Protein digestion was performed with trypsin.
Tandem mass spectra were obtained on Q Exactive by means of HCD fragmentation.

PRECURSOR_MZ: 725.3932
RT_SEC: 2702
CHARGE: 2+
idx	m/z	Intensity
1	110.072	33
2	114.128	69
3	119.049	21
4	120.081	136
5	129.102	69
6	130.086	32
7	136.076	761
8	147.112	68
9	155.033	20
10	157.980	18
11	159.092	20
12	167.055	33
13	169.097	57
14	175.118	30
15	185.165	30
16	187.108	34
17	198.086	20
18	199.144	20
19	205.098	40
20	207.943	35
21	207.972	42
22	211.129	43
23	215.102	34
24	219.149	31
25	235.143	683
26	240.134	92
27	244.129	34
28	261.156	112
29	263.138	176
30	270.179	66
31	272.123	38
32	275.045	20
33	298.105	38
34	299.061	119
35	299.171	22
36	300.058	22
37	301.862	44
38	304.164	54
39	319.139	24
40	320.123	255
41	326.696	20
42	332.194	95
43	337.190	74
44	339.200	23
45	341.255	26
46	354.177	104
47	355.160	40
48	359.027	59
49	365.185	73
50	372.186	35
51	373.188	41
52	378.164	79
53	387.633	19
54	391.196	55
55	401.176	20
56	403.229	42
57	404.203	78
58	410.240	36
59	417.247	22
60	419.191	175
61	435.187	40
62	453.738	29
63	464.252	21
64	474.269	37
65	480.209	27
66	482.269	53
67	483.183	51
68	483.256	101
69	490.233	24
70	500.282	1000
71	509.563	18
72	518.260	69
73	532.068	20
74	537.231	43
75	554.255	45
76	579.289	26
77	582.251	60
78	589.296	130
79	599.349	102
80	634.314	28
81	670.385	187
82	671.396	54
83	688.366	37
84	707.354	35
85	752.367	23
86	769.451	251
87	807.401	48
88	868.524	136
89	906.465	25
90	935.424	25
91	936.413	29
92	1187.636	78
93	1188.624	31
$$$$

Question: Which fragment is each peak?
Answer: 147.112 y1 +K; 261.156 y2 +N; 332.194 y3 +A; 403.229 y4 +A; 500.282 y5 +P; 599.349 y6 +V; 670.385 y7 +A; 769.451 y8 +V; 868.524 y9 +V; 1187.636 y12 +DGF; 263.138 b2 +YV; 378.164 b3 +D; 435.187 b4 +G; 582.251 b5 +F; 129.102 y1-H2O; 130.086 y1-NH3; 244.129 y2-NH3; 483.256 y5-NH3; 235.143 a2; 554.255 a5; 169.097 int PA; 187.108 int VD-CO; 199.144 int VV; 205.098 int GF; 215.102 int VD; 240.134 int PAA; 270.179 int VVA; 272.123 int VDG; 304.164 int GFV; 320.123 int DGF; 339.200 int AVPA; 354.177 int PAAN; 417.247 int FVVA; 419.191 int VDGF; 120.081 Imm-F; 136.076 Imm-Y

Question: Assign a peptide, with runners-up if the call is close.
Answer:
- YVDGFVVAVPAANK	near certain

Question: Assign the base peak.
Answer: Ion: y5. m/z: 500.282. Corresponds to the last 5 residues (PAANK), charge 1+.

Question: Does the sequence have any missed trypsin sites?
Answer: No missed sites.

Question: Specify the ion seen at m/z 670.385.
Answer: The identity of the m/z 670.385 peak is y7: the last 7 residues (AVPAANK), charge 1+.